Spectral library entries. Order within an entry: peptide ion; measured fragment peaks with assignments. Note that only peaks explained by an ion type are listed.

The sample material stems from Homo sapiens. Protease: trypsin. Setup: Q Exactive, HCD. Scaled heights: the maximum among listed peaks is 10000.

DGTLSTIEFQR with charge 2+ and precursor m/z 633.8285
101.073 / 633 = imm(Q)
102.057 / 692 = imm(E)
120.082 / 1978 = imm(F)
173.058 / 707 = b_2
175.122 / 2191 = y_1
246.111 / 1394 = a_3
256.096 / 3826 = b_3-H2O
274.107 / 4741 = b_3
369.177 / 1231 = b_4-H2O
450.249 / 1586 = y_3
579.296 / 3379 = y_4
692.380 / 2854 = y_5
793.433 / 4243 = y_6
880.463 / 10000 = y_7
964.467 / 1096 = b_9
993.543 / 2094 = y_8
Confidence: 95%